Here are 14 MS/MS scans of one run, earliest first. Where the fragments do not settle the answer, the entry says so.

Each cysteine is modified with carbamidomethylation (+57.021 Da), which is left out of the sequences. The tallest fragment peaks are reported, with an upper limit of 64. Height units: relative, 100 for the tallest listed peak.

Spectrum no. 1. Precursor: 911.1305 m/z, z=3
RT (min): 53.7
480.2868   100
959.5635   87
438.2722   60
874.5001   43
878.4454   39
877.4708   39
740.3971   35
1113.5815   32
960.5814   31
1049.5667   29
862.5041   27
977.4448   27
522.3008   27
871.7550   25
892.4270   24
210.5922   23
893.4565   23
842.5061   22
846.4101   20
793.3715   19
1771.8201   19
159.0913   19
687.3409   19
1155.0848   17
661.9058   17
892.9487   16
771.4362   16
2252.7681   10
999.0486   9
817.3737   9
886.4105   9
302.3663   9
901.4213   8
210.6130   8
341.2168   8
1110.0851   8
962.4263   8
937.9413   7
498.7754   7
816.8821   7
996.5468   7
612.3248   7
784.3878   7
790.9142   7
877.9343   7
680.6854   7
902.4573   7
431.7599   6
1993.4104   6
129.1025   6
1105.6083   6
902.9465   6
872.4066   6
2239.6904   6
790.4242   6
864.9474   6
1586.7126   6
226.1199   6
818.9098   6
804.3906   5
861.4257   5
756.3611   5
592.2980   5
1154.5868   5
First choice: GSSSWQTSRPPAQGASWPPQAKPPPK selected as M+1, 0.90
Calculated mass: 2729.3674 Da
Intensity explained: 48%
Neutral mass: 2730.370 Da (M+1 peak)
Interpreted peaks: 341.2168 [y3] | 438.2722 [y4] | 862.5041 [y8] | 431.7599 [y8^2+] | 959.5635 [y9] | 480.2868 [y9^2+] | 877.4708 [y17^2+] | 999.0486 [y19^2+] | 1049.5667 [y20^2+] | 1113.5815 [y21^2+] | 977.4448 [b9] | 793.3715 [b16^2+] | 1771.8201 [b17] | 886.4105 [b17^2+] | 129.1025 [y1-H2O] | 226.1199 [internal PQ] | 522.3008 [internal PPQAK] | 159.0913 [imm. W]

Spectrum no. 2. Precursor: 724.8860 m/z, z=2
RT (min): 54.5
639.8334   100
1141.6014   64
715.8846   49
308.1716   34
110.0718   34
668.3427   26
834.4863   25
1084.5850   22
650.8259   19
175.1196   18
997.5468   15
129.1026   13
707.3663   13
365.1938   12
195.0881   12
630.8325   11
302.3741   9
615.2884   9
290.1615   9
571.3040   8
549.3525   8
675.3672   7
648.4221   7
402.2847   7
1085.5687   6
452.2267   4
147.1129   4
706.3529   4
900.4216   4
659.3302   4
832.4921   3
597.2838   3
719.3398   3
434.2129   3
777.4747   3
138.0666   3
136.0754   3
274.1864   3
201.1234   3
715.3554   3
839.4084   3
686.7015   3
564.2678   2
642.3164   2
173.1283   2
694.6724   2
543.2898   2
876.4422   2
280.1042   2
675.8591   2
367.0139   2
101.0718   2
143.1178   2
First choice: LGHGSYGEVFKVR, 0.99
Calculated mass: 1447.7572 Da
Mass error: +0.2 ppm
Intensity explained: 80%
Neutral mass: 1447.757 Da
Interpreted peaks: 175.1196 [y1] | 274.1864 [y2] | 402.2847 [y3] | 549.3525 [y4] | 648.4221 [y5] | 834.4863 [y7] | 997.5468 [y8] | 1084.5850 [y9] | 1141.6014 [y10] | 571.3040 [y10^2+] | 639.8334 [y11^2+] | 668.3427 [y12^2+] | 308.1716 [b3] | 365.1938 [b4] | 452.2267 [b5] | 615.2884 [b6] | 900.4216 [b9] | 630.8325 [y11-H2O^2+] | 290.1615 [b3-H2O] | 434.2129 [b5-H2O] | 597.2838 [b6-H2O] | 143.1178 [a2] | 715.8846 [precursor-H2O^2+] | 195.0881 [internal GH] | 110.0718 [imm. H] | 136.0754 [imm. Y]

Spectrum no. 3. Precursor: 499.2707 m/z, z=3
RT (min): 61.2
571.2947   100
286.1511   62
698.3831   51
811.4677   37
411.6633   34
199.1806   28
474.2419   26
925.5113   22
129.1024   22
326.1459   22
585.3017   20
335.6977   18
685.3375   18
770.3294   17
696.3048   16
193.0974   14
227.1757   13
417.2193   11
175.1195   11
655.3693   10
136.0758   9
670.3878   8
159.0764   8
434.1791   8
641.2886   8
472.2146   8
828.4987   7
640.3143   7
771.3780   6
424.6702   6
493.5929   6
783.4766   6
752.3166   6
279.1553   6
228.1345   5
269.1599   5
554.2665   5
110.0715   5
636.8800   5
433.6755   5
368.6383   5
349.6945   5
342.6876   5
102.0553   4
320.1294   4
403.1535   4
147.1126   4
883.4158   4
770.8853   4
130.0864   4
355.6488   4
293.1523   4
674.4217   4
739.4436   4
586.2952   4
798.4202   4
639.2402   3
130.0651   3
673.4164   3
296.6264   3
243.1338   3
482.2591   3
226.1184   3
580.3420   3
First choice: DAERLLLNPGNQR, 0.99
Calculated mass: 1494.7903 Da
Mass error: -0.0 ppm
Intensity explained: 61%
Neutral mass: 1494.790 Da
Interpreted peaks: 175.1195 [y1] | 417.2193 [y3] | 474.2419 [y4] | 571.2947 [y5] | 286.1511 [y5^2+] | 685.3375 [y6] | 798.4202 [y7] | 655.3693 [y11^2+] | 472.2146 [b4] | 585.3017 [b5] | 293.1523 [b5^2+] | 698.3831 [b6] | 349.6945 [b6^2+] | 811.4677 [b7] | 925.5113 [b8] | 554.2665 [y5-NH3] | 159.0764 [a2] | 670.3878 [a6] | 783.4766 [a7] | 493.5929 [precursor-NH3^3+] | 199.1806 [internal LL-CO] | 227.1757 [internal LL] | 228.1345 [internal LN] | 102.0553 [imm. E]

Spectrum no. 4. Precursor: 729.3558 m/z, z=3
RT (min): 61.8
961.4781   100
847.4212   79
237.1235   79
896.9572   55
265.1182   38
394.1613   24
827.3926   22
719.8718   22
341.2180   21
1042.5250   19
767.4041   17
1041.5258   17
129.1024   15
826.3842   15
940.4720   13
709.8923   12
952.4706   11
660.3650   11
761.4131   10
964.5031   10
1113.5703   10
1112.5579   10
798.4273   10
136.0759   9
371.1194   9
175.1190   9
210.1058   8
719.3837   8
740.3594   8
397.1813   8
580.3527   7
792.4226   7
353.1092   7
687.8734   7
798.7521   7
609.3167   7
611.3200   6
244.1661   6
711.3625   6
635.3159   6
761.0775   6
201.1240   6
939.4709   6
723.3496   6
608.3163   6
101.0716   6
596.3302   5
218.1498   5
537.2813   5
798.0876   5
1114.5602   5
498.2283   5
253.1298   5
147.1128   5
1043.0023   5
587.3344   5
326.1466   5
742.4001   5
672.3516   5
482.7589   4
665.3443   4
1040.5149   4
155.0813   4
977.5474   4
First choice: TYEVCDVQRAPGQAHWLR, 0.99
Calculated mass: 2185.0487 Da
Mass error: -1.4 ppm
Intensity explained: 56%
Neutral mass: 2185.046 Da
Interpreted peaks: 175.1190 [y1] | 964.5031 [y8] | 482.7589 [y8^2+] | 596.3302 [y10^2+] | 660.3650 [y11^2+] | 709.8923 [y12^2+] | 767.4041 [y13^2+] | 847.4212 [y14^2+] | 896.9572 [y15^2+] | 961.4781 [y16^2+] | 1043.0023 [y17^2+] | 265.1182 [b2] | 394.1613 [b3] | 952.4706 [y16-H2O^2+] | 237.1235 [a2] | 723.3496 [precursor-H2O^3+] | 155.0813 [internal PG] | 101.0716 [imm. Q] | 136.0759 [imm. Y]

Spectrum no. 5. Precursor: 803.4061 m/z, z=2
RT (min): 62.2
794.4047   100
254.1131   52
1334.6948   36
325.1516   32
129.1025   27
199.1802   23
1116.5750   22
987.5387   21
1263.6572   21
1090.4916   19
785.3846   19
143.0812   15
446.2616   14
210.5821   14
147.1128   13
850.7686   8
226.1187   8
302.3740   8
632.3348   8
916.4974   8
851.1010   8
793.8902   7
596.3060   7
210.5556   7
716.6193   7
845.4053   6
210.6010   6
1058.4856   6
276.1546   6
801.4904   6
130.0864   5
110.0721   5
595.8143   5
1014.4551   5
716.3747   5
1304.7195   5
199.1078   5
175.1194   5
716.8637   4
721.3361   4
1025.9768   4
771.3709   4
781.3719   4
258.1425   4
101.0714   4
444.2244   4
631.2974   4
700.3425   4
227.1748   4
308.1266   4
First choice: (ac)-TQAFEADNLKGLEK, 0.99
Calculated mass: 1604.8046 Da
Mass error: -4.3 ppm
Intensity explained: 62%
Neutral mass: 1604.798 Da
Interpreted peaks: 147.1128 [y1] | 276.1546 [y2] | 446.2616 [y4] | 801.4904 [y7] | 916.4974 [y8] | 987.5387 [y9] | 1116.5750 [y10] | 1263.6572 [y11] | 632.3348 [y11^2+] | 1334.6948 [y12] | 129.1025 [y1-H2O] | 130.0864 [y1-NH3] | 258.1425 [y2-H2O] | 254.1131 [b2-H2O] | 325.1516 [b3-H2O] | 1014.4551 [b9-H2O] | 794.4047 [precursor-H2O^2+] | 101.0714 [imm. Q]

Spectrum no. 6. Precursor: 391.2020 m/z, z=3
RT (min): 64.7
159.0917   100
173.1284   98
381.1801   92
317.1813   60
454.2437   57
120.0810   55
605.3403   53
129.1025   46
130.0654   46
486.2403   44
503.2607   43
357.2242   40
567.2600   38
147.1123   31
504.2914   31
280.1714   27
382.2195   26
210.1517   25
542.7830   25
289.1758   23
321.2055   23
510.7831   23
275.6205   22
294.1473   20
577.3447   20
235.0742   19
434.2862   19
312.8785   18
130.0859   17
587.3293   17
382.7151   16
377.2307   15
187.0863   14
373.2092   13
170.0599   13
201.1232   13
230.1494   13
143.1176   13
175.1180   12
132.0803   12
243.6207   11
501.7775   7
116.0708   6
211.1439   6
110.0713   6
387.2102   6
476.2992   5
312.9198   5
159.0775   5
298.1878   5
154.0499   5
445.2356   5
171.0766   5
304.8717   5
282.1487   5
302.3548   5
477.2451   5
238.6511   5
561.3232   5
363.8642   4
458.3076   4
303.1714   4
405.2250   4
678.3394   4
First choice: SLRFTWSM(ox)K, 0.99
Calculated mass: 1170.5856 Da
Mass error: -1.2 ppm
Intensity explained: 70%
Neutral mass: 1170.584 Da
Interpreted peaks: 147.1123 [y1] | 294.1473 [y2] | 381.1801 [y3] | 567.2600 [y4] | 486.2403 [y7^2+] | 542.7830 [y8^2+] | 201.1232 [b2] | 357.2242 [b3] | 504.2914 [b4] | 605.3403 [b5] | 303.1714 [b5^2+] | 129.1025 [y1-H2O] | 130.0859 [y1-NH3] | 230.1494 [y2-CH4SO] | 317.1813 [y3-CH4SO] | 503.2607 [y4-CH4SO] | 275.6205 [y4-NH3^2+] | 454.2437 [y7-CH4SO^2+] | 510.7831 [y8-CH4SO^2+] | 587.3293 [b5-H2O] | 387.2102 [b6-H2O^2+] | 173.1284 [a2] | 476.2992 [a4] | 577.3447 [a5] | 235.0742 [internal SM(ox)] | 405.2250 [internal RFT] | 120.0810 [imm. F] | 159.0917 [imm. W]

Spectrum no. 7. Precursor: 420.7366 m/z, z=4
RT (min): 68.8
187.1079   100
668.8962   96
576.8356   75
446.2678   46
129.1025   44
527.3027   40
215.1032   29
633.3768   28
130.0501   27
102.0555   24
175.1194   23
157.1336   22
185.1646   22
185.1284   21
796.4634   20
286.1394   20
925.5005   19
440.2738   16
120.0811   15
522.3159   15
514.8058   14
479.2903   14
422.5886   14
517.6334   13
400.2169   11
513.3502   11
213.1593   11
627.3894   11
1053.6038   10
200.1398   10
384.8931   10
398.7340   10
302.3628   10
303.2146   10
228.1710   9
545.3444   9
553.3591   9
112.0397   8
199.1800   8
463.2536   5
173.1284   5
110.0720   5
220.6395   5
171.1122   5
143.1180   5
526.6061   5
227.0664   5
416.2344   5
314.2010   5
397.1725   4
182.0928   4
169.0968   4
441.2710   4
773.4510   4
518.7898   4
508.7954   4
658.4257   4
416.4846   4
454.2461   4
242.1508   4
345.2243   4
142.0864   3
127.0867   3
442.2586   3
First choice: (ac)-SDVAIVKEGWLHKR, 0.99
Calculated mass: 1678.9155 Da
Mass error: +1.1 ppm
Intensity explained: 78%
Neutral mass: 1678.917 Da
Interpreted peaks: 175.1194 [y1] | 303.2146 [y2] | 440.2738 [y3] | 220.6395 [y3^2+] | 553.3591 [y4] | 796.4634 [y6] | 398.7340 [y6^2+] | 925.5005 [y7] | 463.2536 [y7^2+] | 1053.6038 [y8] | 527.3027 [y8^2+] | 576.8356 [y9^2+] | 384.8931 [y9^3+] | 633.3768 [y10^2+] | 422.5886 [y10^3+] | 668.8962 [y11^2+] | 446.2678 [y11^3+] | 479.2903 [y12^3+] | 517.6334 [y13^3+] | 130.0501 [b1] | 454.2461 [y7-H2O^2+] | 518.7898 [y8-NH3^2+] | 227.0664 [b2-H2O] | 397.1725 [b4-H2O] | 102.0555 [a1] | 416.2344 [precursor-H2O^4+] | 416.4846 [precursor-NH3^4+] | 143.1180 [internal VA-CO] | 157.1336 [internal AI-CO] | 171.1122 [internal VA] | 185.1284 [internal AI] | 185.1646 [internal IV-CO] | 187.1079 [internal DV-CO] | 213.1593 [internal IV] | 215.1032 [internal DV] | 228.1710 [internal VK] | 286.1394 [internal DVA] | 110.0720 [imm. H]

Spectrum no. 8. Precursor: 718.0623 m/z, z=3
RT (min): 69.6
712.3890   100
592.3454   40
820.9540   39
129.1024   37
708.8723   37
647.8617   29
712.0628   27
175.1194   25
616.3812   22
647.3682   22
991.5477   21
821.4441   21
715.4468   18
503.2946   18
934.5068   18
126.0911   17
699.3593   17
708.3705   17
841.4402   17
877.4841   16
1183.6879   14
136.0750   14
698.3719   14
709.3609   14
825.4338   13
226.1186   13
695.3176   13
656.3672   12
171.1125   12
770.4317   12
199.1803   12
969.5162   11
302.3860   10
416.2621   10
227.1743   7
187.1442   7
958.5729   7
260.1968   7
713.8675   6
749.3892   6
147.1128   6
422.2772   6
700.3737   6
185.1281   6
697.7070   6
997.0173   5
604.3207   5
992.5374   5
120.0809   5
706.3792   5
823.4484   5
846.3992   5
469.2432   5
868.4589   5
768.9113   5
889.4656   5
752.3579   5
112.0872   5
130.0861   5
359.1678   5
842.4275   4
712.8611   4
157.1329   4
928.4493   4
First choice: (ac)-KNNLTLDQPQDKVISGIAR, 0.99
Calculated mass: 2151.1648 Da
Mass error: +0.1 ppm
Intensity explained: 61%
Neutral mass: 2151.165 Da
Interpreted peaks: 175.1194 [y1] | 416.2621 [y4] | 503.2946 [y5] | 616.3812 [y6] | 715.4468 [y7] | 422.2772 [y8^2+] | 958.5729 [y9] | 1183.6879 [y11] | 592.3454 [y11^2+] | 656.3672 [y12^2+] | 770.4317 [y14^2+] | 820.9540 [y15^2+] | 877.4841 [y16^2+] | 934.5068 [y17^2+] | 991.5477 [y18^2+] | 171.1125 [b1] | 841.4402 [b7] | 969.5162 [b8] | 768.9113 [b13^2+] | 825.4338 [b14^2+] | 647.3682 [y12-H2O^2+] | 647.8617 [y12-NH3^2+] | 712.0628 [precursor-H2O^3+] | 712.3890 [precursor-NH3^3+] | 157.1329 [internal IA-CO] | 185.1281 [internal IA] | 226.1186 [internal QP] | 469.2432 [internal PQDK] | 112.0872 [imm. R-NH3]

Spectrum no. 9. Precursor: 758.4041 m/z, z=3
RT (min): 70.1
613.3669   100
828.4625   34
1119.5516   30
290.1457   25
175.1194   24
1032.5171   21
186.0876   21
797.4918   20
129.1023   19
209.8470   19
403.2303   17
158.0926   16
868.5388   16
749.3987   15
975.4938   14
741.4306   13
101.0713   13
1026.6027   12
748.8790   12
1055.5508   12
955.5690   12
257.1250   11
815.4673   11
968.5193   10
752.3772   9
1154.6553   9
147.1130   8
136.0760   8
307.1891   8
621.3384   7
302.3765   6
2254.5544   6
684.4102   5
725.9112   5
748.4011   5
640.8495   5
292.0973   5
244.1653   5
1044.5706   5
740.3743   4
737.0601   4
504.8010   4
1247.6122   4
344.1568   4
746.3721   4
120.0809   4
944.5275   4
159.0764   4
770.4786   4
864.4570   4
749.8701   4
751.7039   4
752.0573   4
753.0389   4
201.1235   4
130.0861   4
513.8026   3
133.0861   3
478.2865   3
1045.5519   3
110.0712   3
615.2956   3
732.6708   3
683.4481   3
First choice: NAASLKVIASAQSGM(ox)SQPLLDR, 0.99
Calculated mass: 2272.1845 Da
Mass error: +2.6 ppm
Intensity explained: 72%
Neutral mass: 2272.190 Da
Interpreted peaks: 175.1194 [y1] | 290.1457 [y2] | 403.2303 [y3] | 613.3669 [y5] | 307.1891 [y5^2+] | 741.4306 [y6] | 828.4625 [y7] | 975.4938 [y8] | 1032.5171 [y9] | 1119.5516 [y10] | 1247.6122 [y11] | 1044.5706 [y20^2+] | 186.0876 [b2] | 257.1250 [b3] | 344.1568 [b4] | 684.4102 [b7] | 797.4918 [b8] | 868.5388 [b9] | 955.5690 [b10] | 478.2865 [b10^2+] | 1026.6027 [b11] | 513.8026 [b11^2+] | 1154.6553 [b12] | 621.3384 [b13^2+] | 968.5193 [y9-CH4SO] | 1055.5508 [y10-CH4SO] | 615.2956 [y11-H2O^2+] | 504.8010 [b11-H2O^2+] | 640.8495 [b14-H2O^2+] | 158.0926 [a2] | 159.0764 [internal AS] | 201.1235 [internal SL] | 292.0973 [internal SGM(ox)] | 101.0713 [imm. Q]

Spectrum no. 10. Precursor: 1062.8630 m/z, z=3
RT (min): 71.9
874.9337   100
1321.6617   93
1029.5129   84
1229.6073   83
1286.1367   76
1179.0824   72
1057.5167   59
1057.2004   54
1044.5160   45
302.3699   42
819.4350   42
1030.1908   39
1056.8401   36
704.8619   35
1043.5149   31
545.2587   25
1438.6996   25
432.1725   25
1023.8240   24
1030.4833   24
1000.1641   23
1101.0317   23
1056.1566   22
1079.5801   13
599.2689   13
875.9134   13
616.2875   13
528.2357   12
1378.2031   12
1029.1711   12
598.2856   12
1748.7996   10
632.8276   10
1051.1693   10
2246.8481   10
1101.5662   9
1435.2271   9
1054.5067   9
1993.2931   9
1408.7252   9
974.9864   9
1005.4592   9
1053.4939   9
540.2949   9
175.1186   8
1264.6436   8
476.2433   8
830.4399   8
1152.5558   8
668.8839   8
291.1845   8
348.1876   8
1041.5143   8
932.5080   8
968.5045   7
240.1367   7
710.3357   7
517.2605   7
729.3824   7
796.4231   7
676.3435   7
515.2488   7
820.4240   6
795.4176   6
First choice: TSENLALTGVDHSLPQDGSNAFISQKQNSK, 0.99
Calculated mass: 3185.5589 Da
Mass error: +2.6 ppm
Intensity explained: 66%
Neutral mass: 3185.567 Da
Interpreted peaks: 348.1876 [y3] | 476.2433 [y4] | 819.4350 [y7] | 932.5080 [y8] | 1079.5801 [y9] | 540.2949 [y9^2+] | 1264.6436 [y11] | 632.8276 [y11^2+] | 676.3435 [y12^2+] | 1408.7252 [y13] | 704.8619 [y13^2+] | 874.9337 [y16^2+] | 974.9864 [y18^2+] | 1043.5149 [y19^2+] | 1101.0317 [y20^2+] | 1179.0824 [y22^2+] | 1229.6073 [y23^2+] | 1286.1367 [y24^2+] | 1321.6617 [y25^2+] | 1378.2031 [y26^2+] | 1435.2271 [y27^2+] | 1000.1641 [y28^3+] | 1029.1711 [y29^3+] | 432.1725 [b4] | 545.2587 [b5] | 616.2875 [b6] | 729.3824 [b7] | 830.4399 [b8] | 1438.6996 [b14] | 1054.5067 [b21^2+] | 528.2357 [b5-NH3] | 598.2856 [b6-H2O] | 599.2689 [b6-NH3] | 968.5045 [b10-H2O] | 517.2605 [a5] | 1056.8401 [precursor-H2O^3+] | 1057.2004 [precursor-NH3^3+]

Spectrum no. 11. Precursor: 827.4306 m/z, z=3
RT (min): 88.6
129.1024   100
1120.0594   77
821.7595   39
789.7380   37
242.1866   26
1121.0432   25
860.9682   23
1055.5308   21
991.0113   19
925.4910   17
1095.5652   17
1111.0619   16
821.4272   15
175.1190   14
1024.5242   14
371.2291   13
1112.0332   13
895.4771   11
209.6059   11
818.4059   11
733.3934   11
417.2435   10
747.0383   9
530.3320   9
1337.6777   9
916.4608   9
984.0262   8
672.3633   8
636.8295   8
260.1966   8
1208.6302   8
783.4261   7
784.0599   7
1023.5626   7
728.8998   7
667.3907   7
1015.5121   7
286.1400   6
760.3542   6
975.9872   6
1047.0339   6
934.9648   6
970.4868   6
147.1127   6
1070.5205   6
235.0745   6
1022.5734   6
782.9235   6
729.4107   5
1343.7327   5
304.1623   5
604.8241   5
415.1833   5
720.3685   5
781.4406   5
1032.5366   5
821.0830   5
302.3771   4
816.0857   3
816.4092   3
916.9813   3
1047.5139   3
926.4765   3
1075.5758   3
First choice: LKEEMEGVVKELAENNHILER, 0.99
Calculated mass: 2479.2741 Da
Mass error: -1.7 ppm
Intensity explained: 65%
Neutral mass: 2479.270 Da
Interpreted peaks: 175.1190 [y1] | 304.1623 [y2] | 417.2435 [y3] | 530.3320 [y4] | 667.3907 [y5] | 781.4406 [y6] | 895.4771 [y7] | 1024.5242 [y8] | 1095.5652 [y9] | 1208.6302 [y10] | 604.8241 [y10^2+] | 1337.6777 [y11] | 733.3934 [y12^2+] | 782.9235 [y13^2+] | 860.9682 [y15^2+] | 925.4910 [y16^2+] | 991.0113 [y17^2+] | 1055.5308 [y18^2+] | 1120.0594 [y19^2+] | 747.0383 [y19^3+] | 789.7380 [y20^3+] | 242.1866 [b2] | 371.2291 [b3] | 760.3542 [b6] | 916.4608 [b8] | 1015.5121 [b9] | 636.8295 [b11^2+] | 728.8998 [b13^2+] | 975.9872 [b17^2+] | 1032.5366 [b18^2+] | 916.9813 [y16-NH3^2+] | 1047.0339 [y18-NH3^2+] | 1111.0619 [y19-H2O^2+] | 720.3685 [b13-NH3^2+] | 821.4272 [precursor-H2O^3+] | 821.7595 [precursor-NH3^3+] | 286.1400 [internal EGV] | 783.4261 [y13^2+ isotope]

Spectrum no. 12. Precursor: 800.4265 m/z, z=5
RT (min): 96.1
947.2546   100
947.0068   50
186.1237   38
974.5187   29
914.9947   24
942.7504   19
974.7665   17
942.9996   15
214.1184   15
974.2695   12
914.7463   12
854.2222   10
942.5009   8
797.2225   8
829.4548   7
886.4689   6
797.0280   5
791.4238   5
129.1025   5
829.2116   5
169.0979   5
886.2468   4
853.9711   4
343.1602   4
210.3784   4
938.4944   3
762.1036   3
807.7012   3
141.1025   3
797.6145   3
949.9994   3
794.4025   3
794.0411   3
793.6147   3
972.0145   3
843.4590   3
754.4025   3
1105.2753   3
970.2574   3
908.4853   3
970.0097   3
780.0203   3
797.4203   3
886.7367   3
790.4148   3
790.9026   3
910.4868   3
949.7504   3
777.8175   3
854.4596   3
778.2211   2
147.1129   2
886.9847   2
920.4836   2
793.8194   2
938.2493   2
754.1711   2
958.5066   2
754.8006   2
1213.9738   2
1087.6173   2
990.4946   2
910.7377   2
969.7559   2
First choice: NVENEVSTLKDQLEDLKKVSQNSQLANEKLSQLQK, 0.60
Neutral mass: 3997.096 Da
Interpreted peaks: 147.1129 [y1] | 1087.6173 [y9] | 908.4853 [y16^2+] | 762.1036 [y20^3+] | 843.4590 [y22^3+] | 1105.2753 [y29^3+] | 214.1184 [b2] | 343.1602 [b3] | 129.1025 [y1-H2O] | 186.1237 [a2] | 797.0280 [precursor-NH3^5+] | 797.2225 [precursor-NH3^5+ isotope] | 797.4203 [precursor-NH3^5+ 2nd isotope] | 797.6145 [precursor-NH3^5+ 3rd isotope]

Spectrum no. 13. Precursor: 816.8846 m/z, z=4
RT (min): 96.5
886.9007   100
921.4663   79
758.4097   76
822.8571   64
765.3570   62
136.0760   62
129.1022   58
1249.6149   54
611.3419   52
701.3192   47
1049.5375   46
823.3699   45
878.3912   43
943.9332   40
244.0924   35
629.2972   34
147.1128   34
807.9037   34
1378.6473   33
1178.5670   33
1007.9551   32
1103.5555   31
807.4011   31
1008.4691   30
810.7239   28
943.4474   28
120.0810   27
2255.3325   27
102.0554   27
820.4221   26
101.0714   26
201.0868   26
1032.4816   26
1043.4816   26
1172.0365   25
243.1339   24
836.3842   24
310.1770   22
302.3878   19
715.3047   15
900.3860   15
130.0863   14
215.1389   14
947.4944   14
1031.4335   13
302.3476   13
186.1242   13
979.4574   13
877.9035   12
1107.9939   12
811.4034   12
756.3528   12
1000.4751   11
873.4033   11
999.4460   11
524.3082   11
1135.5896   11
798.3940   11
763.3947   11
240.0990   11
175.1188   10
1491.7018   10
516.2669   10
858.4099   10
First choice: ERQDADGQMKELQDQLEAEQYFSTLYK selected as M+1, 0.90
Calculated mass: 3262.5088 Da
Intensity explained: 72%
Neutral mass: 3263.509 Da (M+1 peak)
Interpreted peaks: 147.1128 [y1] | 310.1770 [y2] | 524.3082 [y4] | 611.3419 [y5] | 758.4097 [y6] | 921.4663 [y7] | 1049.5375 [y8] | 1178.5670 [y9] | 1249.6149 [y10] | 1378.6473 [y11] | 715.3047 [b6] | 900.3860 [b8] | 1031.4335 [b9] | 701.3192 [b12^2+] | 765.3570 [b13^2+] | 822.8571 [b14^2+] | 886.9007 [b15^2+] | 943.4474 [b16^2+] | 629.2972 [b16^3+] | 1007.9551 [b17^2+] | 1043.4816 [b18^2+] | 1107.9939 [b19^2+] | 1172.0365 [b20^2+] | 129.1022 [y1-H2O] | 130.0863 [y1-NH3] | 516.2669 [y8-H2O^2+] | 756.3528 [b13-H2O^2+] | 877.9035 [b15-H2O^2+] | 878.3912 [b15-NH3^2+] | 999.4460 [b17-NH3^2+] | 102.0554 [a1] | 201.0868 [internal EA] | 215.1389 [internal TL] | 243.1339 [internal EL] | 244.0924 [internal QD] | 101.0714 [imm. Q] | 120.0810 [imm. F] | 136.0760 [imm. Y]

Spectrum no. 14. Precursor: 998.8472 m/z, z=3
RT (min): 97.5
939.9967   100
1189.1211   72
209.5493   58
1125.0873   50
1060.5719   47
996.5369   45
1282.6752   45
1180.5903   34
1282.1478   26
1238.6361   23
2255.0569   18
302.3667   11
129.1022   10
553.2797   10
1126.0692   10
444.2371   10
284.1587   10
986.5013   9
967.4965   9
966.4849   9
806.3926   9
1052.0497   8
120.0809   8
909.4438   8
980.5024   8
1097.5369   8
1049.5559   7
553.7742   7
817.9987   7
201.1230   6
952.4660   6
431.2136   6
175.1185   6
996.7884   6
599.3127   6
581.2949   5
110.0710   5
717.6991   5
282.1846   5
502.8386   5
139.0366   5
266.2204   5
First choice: LSTESVQEQLPYSVTLISMPATTEGRR selected as M+1, 0.90
Calculated mass: 2992.5176 Da
Intensity explained: 62%
Neutral mass: 2993.520 Da (M+1 peak)
Interpreted peaks: 175.1185 [y1] | 444.2371 [y8^2+] | 553.2797 [y10^2+] | 939.9967 [y17^2+] | 996.5369 [y18^2+] | 1060.5719 [y19^2+] | 1125.0873 [y20^2+] | 1189.1211 [y21^2+] | 1238.6361 [y22^2+] | 1282.1478 [y23^2+] | 201.1230 [b2] | 431.2136 [b4] | 1052.0497 [y19-NH3^2+] | 1180.5903 [y21-NH3^2+] | 284.1587 [b3-H2O] | 599.3127 [b6-H2O] | 1097.5369 [b10-H2O]

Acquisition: Organism: Homo sapiens. Sample details: material: cultured breast cancer cells; fraction: 01. Enzymatic digestion was performed using trypsin. Peptide fragmentation: HCD.